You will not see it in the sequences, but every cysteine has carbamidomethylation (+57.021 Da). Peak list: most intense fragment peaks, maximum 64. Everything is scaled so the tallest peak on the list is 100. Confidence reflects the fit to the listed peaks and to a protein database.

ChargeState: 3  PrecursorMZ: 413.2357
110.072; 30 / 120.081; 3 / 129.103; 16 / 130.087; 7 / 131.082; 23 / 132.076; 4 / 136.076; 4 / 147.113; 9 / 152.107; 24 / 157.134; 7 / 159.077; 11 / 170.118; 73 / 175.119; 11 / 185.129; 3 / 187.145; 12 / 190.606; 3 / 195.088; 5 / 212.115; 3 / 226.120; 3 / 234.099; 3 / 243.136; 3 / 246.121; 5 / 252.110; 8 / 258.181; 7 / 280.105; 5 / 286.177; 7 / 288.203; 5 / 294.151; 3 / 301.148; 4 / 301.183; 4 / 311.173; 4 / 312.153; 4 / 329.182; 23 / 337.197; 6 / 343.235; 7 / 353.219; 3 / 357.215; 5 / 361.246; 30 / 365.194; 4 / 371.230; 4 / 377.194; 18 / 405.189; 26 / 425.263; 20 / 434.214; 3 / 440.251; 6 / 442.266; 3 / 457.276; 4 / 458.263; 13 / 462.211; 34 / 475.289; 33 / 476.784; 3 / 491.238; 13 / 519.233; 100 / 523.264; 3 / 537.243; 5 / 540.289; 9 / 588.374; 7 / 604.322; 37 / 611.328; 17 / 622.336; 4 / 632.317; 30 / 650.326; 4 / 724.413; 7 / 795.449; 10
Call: EGVHGGLINK(hib)K, probability 90%
Modifications: hydroxyisobutyrylation on K10
Calculated mass: 1236.6826 Da
Precursor error: +2.1 ppm
Intensity explained: 53%
Bonds covered: 6 of 10
Peaks accounted for:
110.072; 30 "imm(H)" / 120.081; 3 "?" / 129.103; 16 "y1-H2O" / 130.087; 7 "y1-NH3" / 131.082; 23 "?" / 132.076; 4 "?" / 136.076; 4 "?" / 147.113; 9 "y1" / 152.107; 24 "?" / 157.134; 7 "?" / 159.077; 11 "a2" / 170.118; 73 "?" / 175.119; 11 "?" / 185.129; 3 "?" / 187.145; 12 "?" / 190.606; 3 "?" / 195.088; 5 "internal-HG" / 212.115; 3 "?" / 226.120; 3 "?" / 234.099; 3 "?" / 243.136; 3 "?" / 246.121; 5 "?" / 252.110; 8 "internal-HGG" / 258.181; 7 "?" / 280.105; 5 "?" / 286.177; 7 "y4-NH3 2+" / 288.203; 5 "?" / 294.151; 3 "?" / 301.148; 4 "?" / 301.183; 4 "?" / 311.173; 4 "?" / 312.153; 4 "?" / 329.182; 23 "internal-NK(hib)" / 337.197; 6 "?" / 343.235; 7 "y2-H2O" / 353.219; 3 "?" / 357.215; 5 "?" / 361.246; 30 "y2" / 365.194; 4 "internal-HGGL" / 371.230; 4 "y6-NH3 2+" / 377.194; 18 "?" / 405.189; 26 "b4-H2O" / 425.263; 20 "?" / 434.214; 3 "?" / 440.251; 6 "?" / 442.266; 3 "internal-INK(hib)" / 457.276; 4 "y3-H2O" / 458.263; 13 "y3-NH3" / 462.211; 34 "b5-H2O" / 475.289; 33 "y3" / 476.784; 3 "y8 2+" / 491.238; 13 "?" / 519.233; 100 "b6-H2O" / 523.264; 3 "?" / 537.243; 5 "b6" / 540.289; 9 "?" / 588.374; 7 "y4" / 604.322; 37 "?" / 611.328; 17 "?" / 622.336; 4 "a7" / 632.317; 30 "b7-H2O" / 650.326; 4 "b7" / 724.413; 7 "?" / 795.449; 10 "?"

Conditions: The sample is from Mus musculus. Digest: trypsin. Run on Q Exactive Plus, fragmented with HCD.